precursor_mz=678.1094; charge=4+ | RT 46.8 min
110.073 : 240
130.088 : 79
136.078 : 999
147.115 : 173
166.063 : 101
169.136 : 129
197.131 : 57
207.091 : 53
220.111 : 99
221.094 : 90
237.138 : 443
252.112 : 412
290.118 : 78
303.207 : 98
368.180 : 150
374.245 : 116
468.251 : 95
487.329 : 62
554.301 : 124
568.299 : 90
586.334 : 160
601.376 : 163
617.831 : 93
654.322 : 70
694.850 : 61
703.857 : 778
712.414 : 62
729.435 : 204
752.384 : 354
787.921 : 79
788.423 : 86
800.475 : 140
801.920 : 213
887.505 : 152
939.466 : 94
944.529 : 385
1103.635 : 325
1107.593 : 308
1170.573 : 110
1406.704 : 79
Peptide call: VHMTYIGHPVVGDPVYGSAQNLAGVK [0.99]
Modified residues: none; Chemical formula: C122H189N33O35S; Share of listed intensity explained: 81%; Bonds covered: 17 of 25; Observed mass: 2708.408 Da
Assignments: 110.07: immonium H, 130.09: y_1-NH3+, 136.08: immonium Y, 147.12: y_1+, 169.14: int. PV-CO, 197.13: int. PV, 221.09: int. YG, 237.14: b_2+, 303.21: y_3+, 368.18: b_3+, 374.25: y_4+, 468.25: int. PVVGD, 487.33: y_5+, 554.30: y_11++, 568.30: b_10++, 601.38: y_6+, 617.83: b_11++, 694.85: b_13-H2O++, 703.86: b_13++, 712.41: y_7-NH3+, 729.44: y_7+, 752.38: b_14++, 787.92: y_16++, 788.42: y_16++ M+1, 800.48: y_8+, 801.92: b_15++, 887.51: y_9+, 939.47: b_8+, 944.53: y_10+, 1107.59: y_11+, 1406.70: b_13+

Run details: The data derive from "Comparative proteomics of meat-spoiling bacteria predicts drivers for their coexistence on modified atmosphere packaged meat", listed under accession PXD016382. Conditions of this sample: material: bacterial cells; medium: meat simulation medium; time: exponential growth phase. Cleavage enzyme: trypsin. Tandem mass spectra were obtained on Q Exactive HF-X by means of HCD fragmentation.